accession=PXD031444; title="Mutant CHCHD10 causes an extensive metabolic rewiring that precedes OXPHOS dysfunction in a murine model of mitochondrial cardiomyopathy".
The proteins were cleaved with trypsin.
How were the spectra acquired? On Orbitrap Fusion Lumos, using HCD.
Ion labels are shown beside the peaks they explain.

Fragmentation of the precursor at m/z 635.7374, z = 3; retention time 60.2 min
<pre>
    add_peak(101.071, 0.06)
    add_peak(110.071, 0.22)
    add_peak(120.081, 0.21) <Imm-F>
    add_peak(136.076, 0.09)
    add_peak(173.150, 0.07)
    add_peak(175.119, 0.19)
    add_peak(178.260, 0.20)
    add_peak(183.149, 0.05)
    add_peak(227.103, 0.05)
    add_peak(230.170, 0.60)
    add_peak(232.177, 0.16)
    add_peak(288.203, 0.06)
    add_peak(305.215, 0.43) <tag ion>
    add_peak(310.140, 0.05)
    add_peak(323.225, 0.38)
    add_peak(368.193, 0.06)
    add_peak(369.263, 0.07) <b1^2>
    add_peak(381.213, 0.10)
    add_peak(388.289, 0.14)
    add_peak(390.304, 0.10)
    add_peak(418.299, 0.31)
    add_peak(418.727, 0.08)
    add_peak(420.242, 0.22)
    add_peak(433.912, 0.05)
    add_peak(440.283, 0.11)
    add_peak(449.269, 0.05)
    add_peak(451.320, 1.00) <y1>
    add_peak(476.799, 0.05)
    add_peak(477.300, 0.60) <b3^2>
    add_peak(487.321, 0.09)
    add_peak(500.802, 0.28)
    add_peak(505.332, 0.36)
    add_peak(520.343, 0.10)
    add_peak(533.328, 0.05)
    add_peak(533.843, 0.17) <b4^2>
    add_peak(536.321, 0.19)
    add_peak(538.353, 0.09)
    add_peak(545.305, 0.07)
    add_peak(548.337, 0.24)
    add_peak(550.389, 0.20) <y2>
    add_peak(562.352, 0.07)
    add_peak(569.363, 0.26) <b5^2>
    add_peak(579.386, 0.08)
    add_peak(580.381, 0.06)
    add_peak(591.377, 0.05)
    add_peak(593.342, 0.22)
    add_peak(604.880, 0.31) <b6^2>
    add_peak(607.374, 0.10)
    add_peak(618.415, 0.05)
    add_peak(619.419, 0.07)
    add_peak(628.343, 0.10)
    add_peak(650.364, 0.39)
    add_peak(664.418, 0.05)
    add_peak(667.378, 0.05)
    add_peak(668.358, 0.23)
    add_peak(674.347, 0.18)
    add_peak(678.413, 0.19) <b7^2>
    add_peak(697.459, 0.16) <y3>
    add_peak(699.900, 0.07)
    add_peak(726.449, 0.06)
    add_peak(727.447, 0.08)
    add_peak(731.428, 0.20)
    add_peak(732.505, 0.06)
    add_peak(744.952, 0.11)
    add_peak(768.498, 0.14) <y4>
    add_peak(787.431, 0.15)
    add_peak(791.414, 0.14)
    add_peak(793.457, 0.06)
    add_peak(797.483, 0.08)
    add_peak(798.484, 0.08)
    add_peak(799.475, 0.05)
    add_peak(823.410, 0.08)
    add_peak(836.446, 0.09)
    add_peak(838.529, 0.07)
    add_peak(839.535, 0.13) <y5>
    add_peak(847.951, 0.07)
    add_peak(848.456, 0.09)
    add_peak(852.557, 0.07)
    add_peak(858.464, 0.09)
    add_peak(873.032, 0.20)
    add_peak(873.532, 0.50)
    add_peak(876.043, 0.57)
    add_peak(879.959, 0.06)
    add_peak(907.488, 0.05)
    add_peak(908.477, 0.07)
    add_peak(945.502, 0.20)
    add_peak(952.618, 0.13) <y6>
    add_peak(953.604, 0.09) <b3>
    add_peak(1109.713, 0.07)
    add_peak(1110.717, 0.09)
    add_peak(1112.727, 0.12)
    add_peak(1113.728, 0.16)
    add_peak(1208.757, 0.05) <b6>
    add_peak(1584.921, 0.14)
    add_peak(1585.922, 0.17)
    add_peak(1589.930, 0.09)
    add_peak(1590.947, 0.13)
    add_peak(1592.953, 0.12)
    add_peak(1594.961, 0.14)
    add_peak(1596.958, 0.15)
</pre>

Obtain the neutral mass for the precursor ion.
1904.190 Da = 3 × (m/z − 1.00728).

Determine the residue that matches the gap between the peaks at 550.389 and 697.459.
The separation is 147.070, consistent with phenylalanine (F) at residue mass 147.068.

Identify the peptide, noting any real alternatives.
[TMTpro]-K[TMTpro]TDIAAFVK[TMTpro]
Match probability: 99%
Apparently also in the isolation window: [TMTpro]-DFTPAAQAAFQK[TMTpro], 3+, precursor 635.03. Ions: b3 668.358, y3 726.449, y4 797.483, b5 836.446, b6 907.488